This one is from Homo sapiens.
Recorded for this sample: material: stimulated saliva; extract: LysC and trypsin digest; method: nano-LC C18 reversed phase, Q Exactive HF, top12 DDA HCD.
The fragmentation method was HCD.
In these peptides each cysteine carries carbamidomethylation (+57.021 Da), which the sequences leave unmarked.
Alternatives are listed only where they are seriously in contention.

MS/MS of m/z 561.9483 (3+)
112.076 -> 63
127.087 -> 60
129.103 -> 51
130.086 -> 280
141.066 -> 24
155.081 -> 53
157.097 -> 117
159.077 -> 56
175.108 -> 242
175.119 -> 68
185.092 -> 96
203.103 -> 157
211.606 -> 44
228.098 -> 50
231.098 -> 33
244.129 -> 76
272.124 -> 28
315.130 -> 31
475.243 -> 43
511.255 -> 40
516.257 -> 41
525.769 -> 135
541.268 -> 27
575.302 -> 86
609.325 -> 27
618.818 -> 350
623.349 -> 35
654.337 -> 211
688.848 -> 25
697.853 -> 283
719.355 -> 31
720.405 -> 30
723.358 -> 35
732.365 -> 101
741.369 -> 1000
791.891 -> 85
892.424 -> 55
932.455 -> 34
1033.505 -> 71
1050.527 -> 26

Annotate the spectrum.
175.119: y1
475.243: y9(2+)
1050.527: y10
525.769: y10(2+)
575.302: y11(2+)
618.818: y12(2+)
654.337: y13(2+)
697.853: y14(2+)
741.369: y15(2+)
791.891: y16(2+)
203.103: b2
932.455: y9-NH3
1033.505: y10-NH3
688.848: y14-H2O(2+)
732.365: y15-H2O(2+)
185.092: b2-H2O
272.124: b3-H2O
175.108: a2
141.066: internal-SA-H2O
159.077: internal-SA

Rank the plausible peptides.
TTSSASVTTTSNASGRR
Posterior probability: 99%
Could also be: -